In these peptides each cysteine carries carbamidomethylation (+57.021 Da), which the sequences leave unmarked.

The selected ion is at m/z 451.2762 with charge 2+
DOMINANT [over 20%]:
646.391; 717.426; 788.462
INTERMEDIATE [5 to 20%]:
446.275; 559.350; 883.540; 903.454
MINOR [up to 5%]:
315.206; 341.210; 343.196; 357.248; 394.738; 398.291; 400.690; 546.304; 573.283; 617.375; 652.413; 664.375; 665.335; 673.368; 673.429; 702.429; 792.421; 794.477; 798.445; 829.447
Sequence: IAASLK(+86.04)GR
Confidence in the match: 0.90
Mods: hydroxyisobutyrylation on K6 | Calculated monoisotopic mass: 900.5393 Da | Precursor error: -1.6 ppm | Cleavages seen: 5 of 7 | Measured neutral mass: 900.538 Da
Assigned peaks: y3 +K(+86.04)GR = 446.28, y4 +L = 559.35, y5 +S = 646.39, y6 +A = 717.43, y7 +A = 788.46, y7 2+ = 394.74, b4 = 343.20, b6-H2O = 652.41

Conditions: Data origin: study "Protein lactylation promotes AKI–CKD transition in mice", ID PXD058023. Material from Mus musculus was analysed. Proteins were cut into peptides with trypsin. These spectra were measured on timsTOF Pro. Processing: isotope clusters collapsed and converted to charge 1; other peaks left as measured.